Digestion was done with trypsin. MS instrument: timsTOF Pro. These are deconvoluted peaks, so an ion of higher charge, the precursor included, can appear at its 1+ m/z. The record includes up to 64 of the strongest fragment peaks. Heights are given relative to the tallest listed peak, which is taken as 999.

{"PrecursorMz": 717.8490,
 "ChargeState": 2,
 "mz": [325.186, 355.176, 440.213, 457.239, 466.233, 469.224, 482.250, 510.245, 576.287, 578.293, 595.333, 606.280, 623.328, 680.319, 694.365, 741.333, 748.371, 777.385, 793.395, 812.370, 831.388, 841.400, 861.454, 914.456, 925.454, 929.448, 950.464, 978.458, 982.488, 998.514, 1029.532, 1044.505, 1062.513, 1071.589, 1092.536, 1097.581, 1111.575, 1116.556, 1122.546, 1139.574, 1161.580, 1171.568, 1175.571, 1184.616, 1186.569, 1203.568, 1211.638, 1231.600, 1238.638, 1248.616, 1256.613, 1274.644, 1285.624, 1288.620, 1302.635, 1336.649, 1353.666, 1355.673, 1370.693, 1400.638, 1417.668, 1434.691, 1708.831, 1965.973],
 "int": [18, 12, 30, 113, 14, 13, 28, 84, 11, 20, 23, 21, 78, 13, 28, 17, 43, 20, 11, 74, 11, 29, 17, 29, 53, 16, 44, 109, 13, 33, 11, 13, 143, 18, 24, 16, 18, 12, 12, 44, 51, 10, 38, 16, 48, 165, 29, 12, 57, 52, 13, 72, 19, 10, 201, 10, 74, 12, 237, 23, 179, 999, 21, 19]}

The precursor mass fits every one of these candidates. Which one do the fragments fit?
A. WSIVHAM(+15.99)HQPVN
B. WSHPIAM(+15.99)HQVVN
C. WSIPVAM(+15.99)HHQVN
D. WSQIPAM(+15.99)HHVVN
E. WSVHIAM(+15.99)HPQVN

E; WSVHIAM(+15.99)HPQVN.

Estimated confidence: 99%
What each peak is:
  457.239 y4
  741.333 y6
  812.370 y7
  925.454 y8
  1062.513 y9
  1161.580 y10
  1248.616 y11
  510.245 b4
  623.328 b5
  694.365 b6
  841.400 b7
  978.458 b8
  1203.568 b10
  1302.635 b11
  440.213 y4-NH3
  748.371 y7-CH4SO
  861.454 y8-CH4SO
  998.514 y9-CH4SO
  1097.581 y10-CH4SO
  1184.616 y11-CH4SO
  355.176 b3-H2O
  914.456 b8-CH4SO
  1139.574 b10-CH4SO
  1238.638 b11-CH4SO
  482.250 a4
  595.333 a5
  950.464 a8
  1175.571 a10
  1274.644 a11
  1434.691 parent
  325.186 internal PQV
  469.224 internal HIAM(+15.99)